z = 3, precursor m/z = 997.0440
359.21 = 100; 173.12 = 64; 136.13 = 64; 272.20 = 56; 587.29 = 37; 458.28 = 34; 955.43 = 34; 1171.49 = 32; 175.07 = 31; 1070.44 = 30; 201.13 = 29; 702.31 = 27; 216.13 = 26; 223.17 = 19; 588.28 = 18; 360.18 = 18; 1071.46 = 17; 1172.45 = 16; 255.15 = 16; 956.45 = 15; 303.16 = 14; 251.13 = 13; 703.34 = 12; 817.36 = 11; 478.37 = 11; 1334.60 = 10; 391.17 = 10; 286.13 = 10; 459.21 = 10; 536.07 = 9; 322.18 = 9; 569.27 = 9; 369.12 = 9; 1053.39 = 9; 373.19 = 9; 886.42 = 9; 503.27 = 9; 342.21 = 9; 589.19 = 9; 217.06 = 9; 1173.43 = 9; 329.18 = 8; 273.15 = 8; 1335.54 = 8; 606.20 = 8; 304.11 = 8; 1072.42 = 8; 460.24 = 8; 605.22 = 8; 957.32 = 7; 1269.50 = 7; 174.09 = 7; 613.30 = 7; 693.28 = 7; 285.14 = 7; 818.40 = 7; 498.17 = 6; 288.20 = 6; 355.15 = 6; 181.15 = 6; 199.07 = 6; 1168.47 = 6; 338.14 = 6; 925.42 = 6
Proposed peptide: unidentified
Observed mass: 2988.110 Da

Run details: Sample origin: Mus musculus. Acquisition instrument: Orbitrap Fusion Lumos. Low-resolution MS/MS; allow 0.5 m/z on fragment masses.